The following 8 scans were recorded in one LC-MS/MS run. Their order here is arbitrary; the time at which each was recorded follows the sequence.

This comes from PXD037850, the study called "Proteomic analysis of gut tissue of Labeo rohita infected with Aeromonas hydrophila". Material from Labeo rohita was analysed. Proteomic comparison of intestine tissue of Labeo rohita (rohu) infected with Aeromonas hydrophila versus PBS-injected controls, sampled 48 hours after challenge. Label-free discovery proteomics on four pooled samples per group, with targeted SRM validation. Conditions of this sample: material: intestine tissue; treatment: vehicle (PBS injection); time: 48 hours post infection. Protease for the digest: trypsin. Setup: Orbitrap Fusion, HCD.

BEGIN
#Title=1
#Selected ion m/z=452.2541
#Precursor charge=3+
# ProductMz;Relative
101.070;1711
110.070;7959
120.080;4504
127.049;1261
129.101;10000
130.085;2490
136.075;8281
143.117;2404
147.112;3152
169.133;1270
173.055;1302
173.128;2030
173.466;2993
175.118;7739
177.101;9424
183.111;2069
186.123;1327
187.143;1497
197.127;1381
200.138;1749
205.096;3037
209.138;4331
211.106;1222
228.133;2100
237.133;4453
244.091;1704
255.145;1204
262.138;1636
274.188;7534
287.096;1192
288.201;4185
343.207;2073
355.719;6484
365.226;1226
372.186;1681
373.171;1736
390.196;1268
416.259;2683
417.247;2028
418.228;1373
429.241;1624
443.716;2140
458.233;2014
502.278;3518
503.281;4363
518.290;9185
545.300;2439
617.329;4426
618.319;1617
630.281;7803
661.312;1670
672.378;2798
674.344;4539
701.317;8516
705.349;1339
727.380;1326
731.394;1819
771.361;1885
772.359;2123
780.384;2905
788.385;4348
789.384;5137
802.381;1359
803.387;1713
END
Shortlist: {"HVKPLYNLQDK": "near certain"}
Peak annotations: imm(Q) = 101.070, imm(H) = 110.070, y1-H2O = 129.101, y1-NH3 = 130.085, imm(Y) = 136.075, y1 = 147.112, a2 = 209.138, b2 = 237.133, y2 = 262.138, b3 = 365.226, y3-H2O = 372.186, y3-NH3 = 373.171, y3 = 390.196, b7-NH3++ = 418.228, y4 = 503.281, y6 = 780.384
RT (min): 29.0

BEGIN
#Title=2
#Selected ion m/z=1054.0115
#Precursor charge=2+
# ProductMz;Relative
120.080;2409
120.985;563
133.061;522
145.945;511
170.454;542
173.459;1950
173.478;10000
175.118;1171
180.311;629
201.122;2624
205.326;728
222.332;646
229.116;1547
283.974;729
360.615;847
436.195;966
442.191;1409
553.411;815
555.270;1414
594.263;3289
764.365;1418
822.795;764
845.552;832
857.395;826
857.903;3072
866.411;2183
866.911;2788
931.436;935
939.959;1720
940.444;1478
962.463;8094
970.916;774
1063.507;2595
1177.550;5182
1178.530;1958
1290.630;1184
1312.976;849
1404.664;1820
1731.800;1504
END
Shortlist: {"DIFPTENLNTPTGISATC(+57.02)R": "near certain"}
Peak annotations: imm(F) = 120.080, y1 = 175.118, a2 = 201.122, b2 = 229.116, y3 = 436.195, int(PTEN) = 442.191, int(PTENL) = 555.270, y5 = 594.263, y7 = 764.365, y16-H2O++ = 857.395, y16-NH3++ = 857.903, y16++ = 866.411, y16++ 13C = 866.911, y17-NH3++ = 931.436, y17++ = 939.959, y9 = 962.463, y10 = 1063.507, y11 = 1177.550, y12 = 1290.630, y13 = 1404.664, y16 = 1731.800
RT (min): 78.1

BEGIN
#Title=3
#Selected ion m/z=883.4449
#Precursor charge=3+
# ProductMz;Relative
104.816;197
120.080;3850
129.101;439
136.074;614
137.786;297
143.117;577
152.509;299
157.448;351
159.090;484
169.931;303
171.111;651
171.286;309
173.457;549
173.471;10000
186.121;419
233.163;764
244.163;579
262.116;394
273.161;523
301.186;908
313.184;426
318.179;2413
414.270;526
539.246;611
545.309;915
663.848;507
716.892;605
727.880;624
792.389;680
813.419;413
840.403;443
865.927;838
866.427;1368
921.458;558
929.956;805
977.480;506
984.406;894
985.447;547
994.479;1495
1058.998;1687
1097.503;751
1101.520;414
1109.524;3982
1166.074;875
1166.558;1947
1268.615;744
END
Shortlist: {"LGFLTEEQFEQWVRPQDMLGPK": "near certain"}
Peak annotations: imm(F) = 120.080, y1-H2O = 129.101, a2 = 143.117, imm(W) = 159.090, b2 = 171.111, y2 = 244.163, y5++ = 273.161, y3 = 301.186, b3 = 318.179, y4 = 414.270, y5 = 545.309, y11++ = 663.848, y12++ = 727.880, y13++ = 792.389, y14++ = 865.927, y14++ 13C = 866.427, y15-NH3++ = 921.458, y15++ = 929.956, y16++ = 994.479, y17++ = 1058.998, y18++ = 1109.524, y19++ = 1166.074
RT (min): 95.1

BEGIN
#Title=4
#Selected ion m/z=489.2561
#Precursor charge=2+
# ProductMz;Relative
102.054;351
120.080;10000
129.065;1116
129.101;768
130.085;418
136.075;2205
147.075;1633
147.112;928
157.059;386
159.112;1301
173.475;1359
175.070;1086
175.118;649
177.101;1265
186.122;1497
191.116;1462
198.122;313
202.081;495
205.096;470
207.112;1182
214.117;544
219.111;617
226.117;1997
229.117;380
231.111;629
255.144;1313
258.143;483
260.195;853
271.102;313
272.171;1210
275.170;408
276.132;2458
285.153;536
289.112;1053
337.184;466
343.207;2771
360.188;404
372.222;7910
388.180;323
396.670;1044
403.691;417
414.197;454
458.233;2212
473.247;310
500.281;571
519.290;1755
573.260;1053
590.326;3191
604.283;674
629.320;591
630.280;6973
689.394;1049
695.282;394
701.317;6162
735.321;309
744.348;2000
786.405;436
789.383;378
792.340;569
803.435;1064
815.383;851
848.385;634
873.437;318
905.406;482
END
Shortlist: {"SSNVAFPQK": "near certain"}
Peak annotations: imm(F) = 120.080, y1-H2O = 129.101, y1-NH3 = 130.085, a2 = 147.075, y1 = 147.112, b2-H2O = 157.059, b2 = 175.070, y2-NH3 = 258.143, b3-H2O = 271.102, y2 = 275.170, int(NVA) = 285.153, b3 = 289.112, a4 = 360.188, y3 = 372.222, b4 = 388.180, y4 = 519.290, y5 = 590.326, y6 = 689.394, y7-NH3 = 786.405, y7 = 803.435, y8-NH3 = 873.437
RT (min): 31.8

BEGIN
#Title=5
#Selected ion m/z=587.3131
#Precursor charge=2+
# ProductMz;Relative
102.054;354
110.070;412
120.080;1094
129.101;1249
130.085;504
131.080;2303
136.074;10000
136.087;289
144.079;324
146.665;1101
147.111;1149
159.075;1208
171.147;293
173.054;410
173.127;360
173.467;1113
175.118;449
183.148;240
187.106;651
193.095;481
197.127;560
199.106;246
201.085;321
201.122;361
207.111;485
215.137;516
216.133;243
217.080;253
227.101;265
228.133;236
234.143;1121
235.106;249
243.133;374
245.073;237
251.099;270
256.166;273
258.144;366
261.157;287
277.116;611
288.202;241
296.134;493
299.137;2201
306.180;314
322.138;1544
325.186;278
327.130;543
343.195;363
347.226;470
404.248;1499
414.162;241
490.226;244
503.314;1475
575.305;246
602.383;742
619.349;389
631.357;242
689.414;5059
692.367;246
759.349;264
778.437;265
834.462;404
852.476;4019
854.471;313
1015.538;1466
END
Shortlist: {"SAYYSVVGLSK": "near certain"}
Peak annotations: y1-H2O = 129.101, y1-NH3 = 130.085, a2 = 131.080, imm(Y) = 136.074, y1 = 147.111, b2 = 159.075, int(LS-CO) = 173.127, int(SV) = 187.106, int(LS) = 201.122, int(AY-CO) = 207.111, y2-H2O = 216.133, y2 = 234.143, int(AY) = 235.106, int(YS) = 251.099, int(VVG) = 256.166, int(GLS) = 258.144, int(YY-CO) = 299.137, b3 = 322.138, int(YY) = 327.130, int(SVVG) = 343.195, y3 = 347.226, y4 = 404.248, int(YYS) = 414.162, y5 = 503.314, y6 = 602.383, y7 = 689.414, y8-H2O = 834.462, y8 = 852.476, y9 = 1015.538
RT (min): 56.5

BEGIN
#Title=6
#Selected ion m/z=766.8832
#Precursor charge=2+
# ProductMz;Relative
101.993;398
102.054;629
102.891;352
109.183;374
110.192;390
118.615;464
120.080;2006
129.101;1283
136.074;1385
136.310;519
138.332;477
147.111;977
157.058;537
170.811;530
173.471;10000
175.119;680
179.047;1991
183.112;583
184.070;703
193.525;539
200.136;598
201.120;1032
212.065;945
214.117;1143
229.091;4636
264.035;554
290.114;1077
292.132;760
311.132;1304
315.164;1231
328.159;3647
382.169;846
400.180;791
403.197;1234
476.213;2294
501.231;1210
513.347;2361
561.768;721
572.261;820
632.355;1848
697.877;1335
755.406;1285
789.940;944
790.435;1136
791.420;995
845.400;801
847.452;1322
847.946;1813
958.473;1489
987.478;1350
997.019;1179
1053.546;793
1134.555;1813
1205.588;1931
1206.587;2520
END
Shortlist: {"NNVAFMTYFLQGK": "near certain"}
Peak annotations: imm(F) = 120.080, y1-H2O = 129.101, imm(Y) = 136.074, y1 = 147.111, b2-NH3 = 212.065, b2 = 229.091, b3-NH3 = 311.132, y3-NH3 = 315.164, b3 = 328.159, b4-NH3 = 382.169, y6 = 755.406, y8 = 987.478, y9 = 1134.555, y10 = 1205.588, y10 13C = 1206.587
RT (min): 89.2

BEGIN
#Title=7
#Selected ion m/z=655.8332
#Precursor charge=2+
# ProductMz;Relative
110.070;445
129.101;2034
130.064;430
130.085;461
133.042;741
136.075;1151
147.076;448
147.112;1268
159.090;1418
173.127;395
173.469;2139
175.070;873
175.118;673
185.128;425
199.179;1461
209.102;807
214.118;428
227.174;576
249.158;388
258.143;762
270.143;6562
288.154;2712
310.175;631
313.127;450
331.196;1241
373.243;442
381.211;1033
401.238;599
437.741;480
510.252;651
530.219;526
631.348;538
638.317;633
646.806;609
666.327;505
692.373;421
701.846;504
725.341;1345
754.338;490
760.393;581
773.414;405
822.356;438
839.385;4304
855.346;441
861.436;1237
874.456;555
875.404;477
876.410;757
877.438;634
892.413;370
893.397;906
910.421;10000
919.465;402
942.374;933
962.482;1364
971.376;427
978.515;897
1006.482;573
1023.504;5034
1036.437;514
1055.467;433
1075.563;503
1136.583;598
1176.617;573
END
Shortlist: {"SSIIANSQEAYK": "near certain"}
Peak annotations: y1-H2O = 129.101, y1-NH3 = 130.085, imm(Y) = 136.075, a2 = 147.076, y1 = 147.112, b2 = 175.070, int(IA) = 185.128, int(II-CO) = 199.179, int(II) = 227.174, b3-H2O = 270.143, b3 = 288.154, y2 = 310.175, a4 = 373.243, y3 = 381.211, b4 = 401.238, y4 = 510.252, y5 = 638.317, y6 = 725.341, y7-NH3 = 822.356, y7 = 839.385, y8-H2O = 892.413, y8-NH3 = 893.397, y8 = 910.421, y9-NH3 = 1006.482, y9 = 1023.504, y10 = 1136.583
Another precursor seems to contribute: AHTLPATVTLTTESSPGKR/3 at m/z 656.36, with y1 = 175.118, b2 = 209.102, y6 = 631.348, b7 = 692.373, y7 = 760.393, y8 = 861.436, y9 = 962.482, y10 = 1075.563, y11 = 1176.617
RT (min): 39.4

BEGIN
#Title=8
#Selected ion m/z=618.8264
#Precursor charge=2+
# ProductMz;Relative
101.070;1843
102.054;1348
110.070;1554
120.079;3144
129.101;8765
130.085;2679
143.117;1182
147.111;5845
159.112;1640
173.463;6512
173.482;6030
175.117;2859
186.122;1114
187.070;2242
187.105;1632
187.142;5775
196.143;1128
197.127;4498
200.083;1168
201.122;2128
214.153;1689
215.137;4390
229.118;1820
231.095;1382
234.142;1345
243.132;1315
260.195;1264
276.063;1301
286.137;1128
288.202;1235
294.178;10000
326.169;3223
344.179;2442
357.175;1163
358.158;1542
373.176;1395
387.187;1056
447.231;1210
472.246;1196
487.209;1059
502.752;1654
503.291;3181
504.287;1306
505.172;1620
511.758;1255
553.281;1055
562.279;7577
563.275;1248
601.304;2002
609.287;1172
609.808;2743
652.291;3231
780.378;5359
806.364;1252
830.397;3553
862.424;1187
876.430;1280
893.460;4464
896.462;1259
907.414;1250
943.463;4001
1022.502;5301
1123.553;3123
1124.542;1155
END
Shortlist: {"ITELKENDFK": "near certain"}
Peak annotations: imm(E) = 102.054, imm(F) = 120.079, y1-H2O = 129.101, y1-NH3 = 130.085, y1 = 147.111, a2 = 187.142, b2-H2O = 197.127, b2 = 215.137, int(TE) = 231.095, int(EL) = 243.132, y2 = 294.178, b3-H2O = 326.169, b3 = 344.179, y7++ = 447.231, int(KEND) = 487.209, y8-H2O++ = 502.752, y8++ = 511.758, y9-H2O++ = 553.281, y9++ = 562.279, precursor-H2O++ = 609.808, y5 = 652.291, y6 = 780.378, y7-NH3 = 876.430, y7 = 893.460, b8 = 943.463, y8 = 1022.502, y9 = 1123.553
RT (min): 35.3